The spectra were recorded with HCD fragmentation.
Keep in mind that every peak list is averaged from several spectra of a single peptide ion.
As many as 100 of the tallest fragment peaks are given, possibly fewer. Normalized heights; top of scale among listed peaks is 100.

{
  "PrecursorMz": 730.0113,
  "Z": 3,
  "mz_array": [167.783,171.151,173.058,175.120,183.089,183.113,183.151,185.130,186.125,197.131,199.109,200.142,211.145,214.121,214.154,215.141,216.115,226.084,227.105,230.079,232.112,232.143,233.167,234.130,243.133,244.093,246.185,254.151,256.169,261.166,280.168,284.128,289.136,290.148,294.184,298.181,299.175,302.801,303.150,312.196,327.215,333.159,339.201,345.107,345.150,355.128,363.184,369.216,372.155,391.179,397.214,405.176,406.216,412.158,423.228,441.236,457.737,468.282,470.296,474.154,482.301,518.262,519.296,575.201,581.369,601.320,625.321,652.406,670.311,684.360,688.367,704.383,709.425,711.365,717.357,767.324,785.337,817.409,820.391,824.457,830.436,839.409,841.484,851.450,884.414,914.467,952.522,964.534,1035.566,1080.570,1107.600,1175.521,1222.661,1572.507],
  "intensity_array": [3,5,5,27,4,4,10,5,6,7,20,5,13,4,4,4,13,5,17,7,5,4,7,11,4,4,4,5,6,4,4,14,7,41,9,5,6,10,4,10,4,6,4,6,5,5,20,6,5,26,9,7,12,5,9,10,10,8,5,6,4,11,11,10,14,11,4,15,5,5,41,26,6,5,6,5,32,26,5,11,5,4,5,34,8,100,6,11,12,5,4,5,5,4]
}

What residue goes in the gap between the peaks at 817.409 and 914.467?
The match is proline (P): gap 97.058, residue mass 97.053.

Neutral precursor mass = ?
2187.012 Da, i.e. (m/z − 1.00728) × 3.

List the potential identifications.
* [+57.0215]-WFPLTENDDVPEGLLDDR, 0.99

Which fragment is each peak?
175.120 (y1), 290.148 (y2), 405.176 (y3), 518.262 (y4), 688.367 (y6), 817.409 (y7), 914.467 (y8), 457.737 (y8(2+)), 391.179 (b2), 601.320 (b4), 1175.521 (b9), 670.311 (y12-H2O(2+)), 684.360 (b5-H2O), 216.115 (a1), 363.184 (a2), 284.128 (internal PEG), 294.184 (internal PLT-H2O), 312.196 (internal PLT), 345.107 (internal NDD), 397.214 (internal PEGL), 441.236 (internal PLTE), 474.154 (internal ENDD), 625.321 (internal PEGLLD)

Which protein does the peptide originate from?
Ribosomal protein S12 methylthiotransferase accessory factor YcaO (ycaO, P75838), residues 108 to 125.

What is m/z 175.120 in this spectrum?
m/z 175.120 is identified as y1, representing the last residue (R), charge 1+.

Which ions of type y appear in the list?
y1, y2, y3, y4, y6, y7 and y8.